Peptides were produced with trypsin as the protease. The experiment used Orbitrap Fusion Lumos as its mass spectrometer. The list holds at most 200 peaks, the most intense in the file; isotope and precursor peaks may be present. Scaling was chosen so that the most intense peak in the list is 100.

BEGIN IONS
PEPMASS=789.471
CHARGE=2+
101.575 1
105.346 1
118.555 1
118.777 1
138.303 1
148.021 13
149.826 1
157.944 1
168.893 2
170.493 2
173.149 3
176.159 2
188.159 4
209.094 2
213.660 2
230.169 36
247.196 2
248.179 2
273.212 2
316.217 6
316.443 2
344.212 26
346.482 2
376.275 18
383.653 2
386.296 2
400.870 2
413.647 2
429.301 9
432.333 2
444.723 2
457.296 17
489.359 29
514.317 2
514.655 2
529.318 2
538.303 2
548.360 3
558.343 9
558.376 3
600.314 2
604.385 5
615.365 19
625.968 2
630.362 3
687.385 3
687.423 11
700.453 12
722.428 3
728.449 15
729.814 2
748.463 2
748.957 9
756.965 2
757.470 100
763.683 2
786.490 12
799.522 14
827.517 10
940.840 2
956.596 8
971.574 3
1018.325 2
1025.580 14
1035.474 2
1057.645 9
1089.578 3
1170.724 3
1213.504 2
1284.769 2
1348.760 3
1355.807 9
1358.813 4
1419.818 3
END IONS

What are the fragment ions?
376.275 is y1 +K(+229.16); 489.359 is y2 +L; 604.385 is y3 +D; 344.212 is b1 +(+229.16)-N; 457.296 is b2 +I; 558.343 is b3 +T; 615.365 is b4 +G; 728.449 is b5 +I; 827.517 is b6 +V; 1089.578 is b8 +M(+15.99)D; 687.423 is y4-CH4SO; 786.490 is y5-CH4SO; 956.596 is y7-CH4SO; 1057.645 is y8-CH4SO; 1170.724 is y9-CH4SO; 1025.580 is b8-CH4SO; 316.217 is a1; 429.301 is a2; 700.453 is a5; 799.522 is a6; 757.470 is precursor-CH4SO^2; 230.169 is cleaved tag

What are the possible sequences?
(+229.16)-NITGIVM(+15.99)DLK(+229.16) (confident, 99%)

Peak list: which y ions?
y1, y2 and y3.

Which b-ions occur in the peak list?
b1, b2, b3, b4, b5, b6 and b8.

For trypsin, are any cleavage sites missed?
No, none.